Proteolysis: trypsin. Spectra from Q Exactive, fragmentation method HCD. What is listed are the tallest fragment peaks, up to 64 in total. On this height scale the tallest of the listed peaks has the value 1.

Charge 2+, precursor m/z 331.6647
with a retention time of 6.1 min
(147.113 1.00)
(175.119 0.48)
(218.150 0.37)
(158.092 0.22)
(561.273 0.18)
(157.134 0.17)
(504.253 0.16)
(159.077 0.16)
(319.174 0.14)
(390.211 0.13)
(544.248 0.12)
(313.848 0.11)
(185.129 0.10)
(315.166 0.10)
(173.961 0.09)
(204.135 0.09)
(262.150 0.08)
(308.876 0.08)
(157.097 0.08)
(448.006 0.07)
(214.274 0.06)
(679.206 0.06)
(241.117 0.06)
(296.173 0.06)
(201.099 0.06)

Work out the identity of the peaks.
m/z 175.12: y1
m/z 262.15: y2
m/z 319.17: y3
m/z 390.21: y4
m/z 504.25: y5
m/z 561.27: y6
m/z 159.08: b2
m/z 158.09: y1-NH3
m/z 544.25: y6-NH3

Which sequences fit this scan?
TGNAGSR
Confidence in the match: secure

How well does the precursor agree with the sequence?
A theoretical m/z of 331.6645 puts the error at +0.7 ppm.

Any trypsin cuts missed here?
Missed sites: 0.